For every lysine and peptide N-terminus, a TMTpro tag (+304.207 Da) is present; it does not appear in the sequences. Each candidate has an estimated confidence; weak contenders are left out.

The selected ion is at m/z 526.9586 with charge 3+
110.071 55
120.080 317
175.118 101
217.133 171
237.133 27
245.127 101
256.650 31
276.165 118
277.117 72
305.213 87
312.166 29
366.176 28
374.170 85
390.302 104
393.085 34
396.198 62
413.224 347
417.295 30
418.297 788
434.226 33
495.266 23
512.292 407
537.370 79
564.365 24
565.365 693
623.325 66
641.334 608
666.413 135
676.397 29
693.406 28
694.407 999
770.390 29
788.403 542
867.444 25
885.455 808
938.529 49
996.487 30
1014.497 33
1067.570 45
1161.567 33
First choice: LFEPFEVHTR 99%
PTMs: only the fixed ones
Molecular formula: C68[13C]7H112N16[15N]2O19
Monoisotopic mass: 1577.8527 Da
Intensity explained: 98%
Bond coverage: 9 of 9
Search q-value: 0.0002
Species: Mus musculus
Stretches of unproven order: none
Peak identities:
110.071 → imm(H)
120.080 → imm(F)
175.118 → y1
217.133 → internal PF-CO
237.133 → internal VH
245.127 → internal PF
256.650 → y4 2+
276.165 → y2
277.117 → internal FE
305.213 → intact tag
312.166 → y5-H2O 2+
366.176 → internal EVH
374.170 → internal FEP
390.302 → a1
396.198 → y3-NH3
413.224 → y3
418.297 → b1
434.226 → y7-H2O 2+
495.266 → y4-NH3
512.292 → y4
537.370 → a2
565.365 → b2
623.325 → y5-H2O
641.334 → y5
666.413 → a3
676.397 → b3-H2O
694.407 → b3
770.390 → y6-H2O
788.403 → y6
867.444 → y7-H2O
885.455 → y7
938.529 → b5
996.487 → y8-H2O
1014.497 → y8
1067.570 → b6
1161.567 → y9

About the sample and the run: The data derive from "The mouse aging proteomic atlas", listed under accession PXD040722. Taxon: Mus musculus. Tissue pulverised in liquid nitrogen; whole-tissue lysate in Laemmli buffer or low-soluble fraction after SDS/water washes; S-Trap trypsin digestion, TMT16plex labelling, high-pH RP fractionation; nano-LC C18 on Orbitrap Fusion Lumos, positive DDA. The sample was digested using trypsin. MS used: Orbitrap Fusion Lumos.